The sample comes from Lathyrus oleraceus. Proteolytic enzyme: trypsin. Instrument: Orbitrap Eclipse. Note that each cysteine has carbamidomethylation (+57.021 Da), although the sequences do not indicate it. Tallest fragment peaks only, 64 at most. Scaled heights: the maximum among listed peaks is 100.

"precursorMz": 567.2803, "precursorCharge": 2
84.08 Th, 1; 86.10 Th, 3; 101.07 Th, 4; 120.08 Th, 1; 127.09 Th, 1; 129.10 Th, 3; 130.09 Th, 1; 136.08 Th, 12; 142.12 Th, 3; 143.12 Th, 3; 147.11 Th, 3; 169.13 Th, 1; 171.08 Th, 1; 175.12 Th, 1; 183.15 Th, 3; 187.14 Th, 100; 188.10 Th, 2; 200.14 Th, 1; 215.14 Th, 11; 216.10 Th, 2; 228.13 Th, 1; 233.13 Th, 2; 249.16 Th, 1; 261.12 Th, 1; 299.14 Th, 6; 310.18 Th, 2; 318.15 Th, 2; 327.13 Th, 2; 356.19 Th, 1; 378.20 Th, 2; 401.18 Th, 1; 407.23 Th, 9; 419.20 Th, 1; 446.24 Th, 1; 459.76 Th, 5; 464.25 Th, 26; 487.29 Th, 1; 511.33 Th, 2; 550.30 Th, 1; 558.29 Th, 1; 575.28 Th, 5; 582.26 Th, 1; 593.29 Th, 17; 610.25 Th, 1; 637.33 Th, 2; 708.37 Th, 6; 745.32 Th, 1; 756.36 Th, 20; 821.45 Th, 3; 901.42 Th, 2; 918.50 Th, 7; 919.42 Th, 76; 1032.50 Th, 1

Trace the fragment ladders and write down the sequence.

Given a precursor m/z of 567.2803 and a charge of 2+, the neutral mass equals 1132.546 Da.

y series read C-terminus first; origin at water plus a proton (19.018):
y1 147.11: +128.09 = K
y2 310.18: +163.07 = Y
y3 407.23: +97.05 = P
y4 464.25: +57.02 = G
y5 593.29: +129.04 = E
y6 756.36: +163.07 = Y
y7 919.42: +163.06 = Y
y8 1032.50: +113.08 = L/I
Mass difference, last y ion to MH+: 101.05 = T

Reading the b ions from the N-terminus, with a proton (1.007) as the start:
b2 215.14: +214.13 = a gap that could be L/I + T
b3 378.20: +163.06 = Y

The spectrum is assigned to TIYYEGPYK, calculated mass 1132.544 Da. Caveat: nothing in these steps tells L from I.

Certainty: very strong
Peaks accounted for:
84.08,imm(K-17)
86.10,imm(L/I)
129.10,y1-18
130.09,y1-17
136.08,imm(Y)
147.11,y1
187.14,a2
215.14,b2
233.13,internal PY-28
261.12,internal PY
299.14,internal YY-28
310.18,y2
318.15,internal GPY
327.13,internal YY
378.20,b3
407.23,y3
446.24,y4-18
464.25,y4
575.28,y5-18
593.29,y5
756.36,y6
901.42,y7-18
919.42,y7
1032.50,y8